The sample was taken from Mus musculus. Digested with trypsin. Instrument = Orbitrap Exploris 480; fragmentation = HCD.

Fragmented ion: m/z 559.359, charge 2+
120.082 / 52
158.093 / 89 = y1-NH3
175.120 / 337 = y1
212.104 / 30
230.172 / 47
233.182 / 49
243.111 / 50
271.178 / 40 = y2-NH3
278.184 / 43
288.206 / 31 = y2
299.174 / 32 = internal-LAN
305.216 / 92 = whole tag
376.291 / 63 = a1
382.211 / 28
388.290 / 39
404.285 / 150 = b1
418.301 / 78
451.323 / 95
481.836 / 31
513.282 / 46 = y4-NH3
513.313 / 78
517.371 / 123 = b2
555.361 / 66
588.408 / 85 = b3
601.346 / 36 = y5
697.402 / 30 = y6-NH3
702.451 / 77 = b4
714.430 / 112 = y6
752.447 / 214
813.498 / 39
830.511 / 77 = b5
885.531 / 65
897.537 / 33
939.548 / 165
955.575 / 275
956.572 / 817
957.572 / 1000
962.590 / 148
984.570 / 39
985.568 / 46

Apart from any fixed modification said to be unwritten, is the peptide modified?
Yes. To be listed: a TMTpro tag on the N-terminus.

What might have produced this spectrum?
[TMTpro]-VLANQLR
How sure: confident
Other possibilities: n/a

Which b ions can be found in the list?
b1, b2, b3, b4 and b5.

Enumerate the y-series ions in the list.
y1, y2, y5 and y6.

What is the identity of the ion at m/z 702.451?
The peak at m/z 702.451 is assigned to b4, which represents the first 4 residues (VLAN), charge 1+.